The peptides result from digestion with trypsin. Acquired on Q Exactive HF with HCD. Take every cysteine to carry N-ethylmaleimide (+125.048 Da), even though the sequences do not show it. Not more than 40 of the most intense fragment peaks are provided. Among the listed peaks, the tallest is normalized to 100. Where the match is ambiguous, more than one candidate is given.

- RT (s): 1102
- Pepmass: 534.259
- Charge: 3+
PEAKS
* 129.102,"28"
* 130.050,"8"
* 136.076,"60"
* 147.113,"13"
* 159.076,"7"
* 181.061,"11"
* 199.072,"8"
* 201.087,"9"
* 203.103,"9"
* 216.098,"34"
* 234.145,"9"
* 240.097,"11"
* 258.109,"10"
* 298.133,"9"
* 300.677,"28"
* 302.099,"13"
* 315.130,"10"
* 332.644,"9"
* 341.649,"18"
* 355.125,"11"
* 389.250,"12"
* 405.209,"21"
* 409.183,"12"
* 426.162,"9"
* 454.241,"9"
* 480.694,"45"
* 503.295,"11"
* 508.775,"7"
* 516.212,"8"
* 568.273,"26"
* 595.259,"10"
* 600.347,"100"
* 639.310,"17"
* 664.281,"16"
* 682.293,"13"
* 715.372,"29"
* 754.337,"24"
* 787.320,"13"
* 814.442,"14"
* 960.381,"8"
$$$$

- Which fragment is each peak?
    147.113 y(1) +K
  389.250 y(2) +K[+114.0429]
  503.295 y(3) +N
  600.347 y(4) +P
  300.677 y(4)^2+
  715.372 y(5) +D
  814.442 y(6) +V
  216.098 b(2) +SQ
  787.320 b(8)
  129.102 y(1)-H2O
  199.072 b(2)-NH3
  240.097 int(GAE-H2O)
  258.109 int(GAE)
  315.130 int(QEG)
  454.241 int(PNK[+114.0429])

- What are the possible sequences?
  SQQEGGAEVDPNK[+114.0429]K (99%)

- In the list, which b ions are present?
  b2 and b8.